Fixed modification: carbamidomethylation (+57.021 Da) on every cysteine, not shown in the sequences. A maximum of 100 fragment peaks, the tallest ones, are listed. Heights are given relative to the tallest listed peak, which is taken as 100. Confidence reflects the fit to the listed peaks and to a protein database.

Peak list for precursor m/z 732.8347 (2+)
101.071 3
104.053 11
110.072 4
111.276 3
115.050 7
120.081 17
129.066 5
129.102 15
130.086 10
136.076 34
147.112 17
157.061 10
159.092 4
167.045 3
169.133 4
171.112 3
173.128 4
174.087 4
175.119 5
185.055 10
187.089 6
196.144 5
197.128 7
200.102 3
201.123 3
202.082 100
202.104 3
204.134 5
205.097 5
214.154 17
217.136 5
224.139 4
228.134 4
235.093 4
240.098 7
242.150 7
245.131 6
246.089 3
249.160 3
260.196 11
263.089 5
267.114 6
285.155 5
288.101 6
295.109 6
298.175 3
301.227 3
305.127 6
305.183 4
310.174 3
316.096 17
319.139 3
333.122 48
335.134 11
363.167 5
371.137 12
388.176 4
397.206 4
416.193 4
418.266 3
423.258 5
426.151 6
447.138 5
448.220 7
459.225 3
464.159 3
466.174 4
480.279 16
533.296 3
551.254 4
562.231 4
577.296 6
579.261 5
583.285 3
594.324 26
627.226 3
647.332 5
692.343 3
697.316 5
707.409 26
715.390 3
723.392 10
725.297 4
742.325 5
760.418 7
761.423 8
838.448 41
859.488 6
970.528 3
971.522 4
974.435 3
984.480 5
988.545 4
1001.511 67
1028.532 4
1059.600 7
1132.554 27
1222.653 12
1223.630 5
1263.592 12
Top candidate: SNMMYMINGYIK (99%)
Mods: none; Formula: C64H101N15O18S3; Explained intensity: 65%; Source protein: Peptidase, M16 family (PBR_1208, D8DZ96); Residues: 298-309; Precursor neutral mass: 1463.655 Da; Residues whose order the peaks leave open: S1-N2
Identified fragments:
m/z 104.053: imm M
m/z 129.102: y1-H2O
m/z 130.086: y1-NH3
m/z 136.076: imm Y
m/z 147.112: y1
m/z 174.087: a2
m/z 185.055: b2-NH3
m/z 202.082: b2
m/z 217.136: internal MI-CO
m/z 228.134: internal IN
m/z 235.093: internal MM-CO
m/z 245.131: internal MI
m/z 246.089: internal NM
m/z 260.196: y2
m/z 263.089: internal MM
m/z 267.114: internal MY-CO
m/z 285.155: internal ING
m/z 295.109: internal MY
m/z 305.127: a3
m/z 316.096: b3-NH3
m/z 333.122: b3
m/z 335.134: internal NGY
m/z 416.193: internal MING
m/z 423.258: y3
m/z 426.151: internal MMY
m/z 447.138: b4-NH3
m/z 448.220: internal INGY
m/z 464.159: b4
m/z 480.279: y4
m/z 577.296: y5-NH3
m/z 594.324: y5
m/z 627.226: b5
m/z 707.409: y6
m/z 838.448: y7
m/z 984.480: y8-NH3
m/z 1001.511: y8
m/z 1132.554: y9
m/z 1263.592: y10
Apparently also in the isolation window: QIYAQVINDLTGK, 2+, precursor 731.90. Ions: y2 204.134, b2 242.150, y3 305.183, y4 418.266, y6 647.332, y7 760.418, y8 859.488

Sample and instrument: Sample: Segatella baroniae B14. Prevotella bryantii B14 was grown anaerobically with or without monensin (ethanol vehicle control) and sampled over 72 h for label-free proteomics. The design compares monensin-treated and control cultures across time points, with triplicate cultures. Sample details: strain: B14; material: cells; medium: M2-B. Enzymatic digestion was performed using trypsin. Instrument: Q Exactive HF, HCD.